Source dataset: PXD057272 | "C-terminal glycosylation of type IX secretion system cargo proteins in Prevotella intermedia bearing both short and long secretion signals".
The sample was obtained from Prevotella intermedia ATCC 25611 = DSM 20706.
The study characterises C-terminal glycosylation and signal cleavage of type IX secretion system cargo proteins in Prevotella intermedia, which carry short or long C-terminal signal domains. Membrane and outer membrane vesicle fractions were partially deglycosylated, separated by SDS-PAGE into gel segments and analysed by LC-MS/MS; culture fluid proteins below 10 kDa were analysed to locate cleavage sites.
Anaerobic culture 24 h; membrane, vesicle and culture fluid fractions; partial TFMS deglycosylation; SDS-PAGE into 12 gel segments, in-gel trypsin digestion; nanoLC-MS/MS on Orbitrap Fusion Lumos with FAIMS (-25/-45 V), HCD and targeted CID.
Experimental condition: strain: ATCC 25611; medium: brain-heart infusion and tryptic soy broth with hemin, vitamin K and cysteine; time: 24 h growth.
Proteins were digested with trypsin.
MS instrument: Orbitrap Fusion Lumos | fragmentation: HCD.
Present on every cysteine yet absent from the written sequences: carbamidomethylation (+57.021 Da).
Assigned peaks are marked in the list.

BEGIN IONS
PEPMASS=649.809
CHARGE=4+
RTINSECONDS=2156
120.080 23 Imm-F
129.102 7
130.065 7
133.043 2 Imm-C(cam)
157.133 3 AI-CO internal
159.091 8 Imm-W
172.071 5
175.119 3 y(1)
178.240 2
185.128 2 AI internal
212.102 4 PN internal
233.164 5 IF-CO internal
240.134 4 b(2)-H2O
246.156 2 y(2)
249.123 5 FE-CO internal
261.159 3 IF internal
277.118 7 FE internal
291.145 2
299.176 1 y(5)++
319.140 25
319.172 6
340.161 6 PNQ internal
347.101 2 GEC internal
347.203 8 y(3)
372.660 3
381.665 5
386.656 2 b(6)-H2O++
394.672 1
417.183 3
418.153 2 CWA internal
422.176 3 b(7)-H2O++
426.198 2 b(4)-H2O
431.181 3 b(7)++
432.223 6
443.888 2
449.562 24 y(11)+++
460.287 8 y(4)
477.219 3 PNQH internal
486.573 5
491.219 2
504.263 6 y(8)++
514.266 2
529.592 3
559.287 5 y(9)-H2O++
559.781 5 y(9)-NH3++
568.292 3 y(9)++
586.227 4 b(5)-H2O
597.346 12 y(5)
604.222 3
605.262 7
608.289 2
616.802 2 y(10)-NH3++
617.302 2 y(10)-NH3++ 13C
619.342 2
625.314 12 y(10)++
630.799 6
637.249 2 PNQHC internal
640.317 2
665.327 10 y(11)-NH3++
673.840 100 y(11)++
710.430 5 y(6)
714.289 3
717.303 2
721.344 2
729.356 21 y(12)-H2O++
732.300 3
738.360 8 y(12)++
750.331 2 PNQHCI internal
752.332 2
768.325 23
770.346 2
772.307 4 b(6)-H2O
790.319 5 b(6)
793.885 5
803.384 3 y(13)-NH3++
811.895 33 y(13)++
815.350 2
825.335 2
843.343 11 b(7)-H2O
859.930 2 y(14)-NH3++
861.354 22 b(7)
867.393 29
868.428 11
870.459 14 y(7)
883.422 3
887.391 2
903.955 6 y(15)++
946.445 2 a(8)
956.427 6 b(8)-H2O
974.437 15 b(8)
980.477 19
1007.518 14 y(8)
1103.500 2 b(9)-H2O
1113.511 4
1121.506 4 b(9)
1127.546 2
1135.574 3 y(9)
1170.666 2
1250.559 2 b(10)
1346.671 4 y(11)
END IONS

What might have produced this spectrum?
EKGECWAIFEPNQHCIHITAR
Probability correct: 99%

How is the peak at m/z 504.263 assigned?
At m/z 504.263 the ion is y(8)++, which denotes the last 8 residues (HCIHITAR), charge 2+.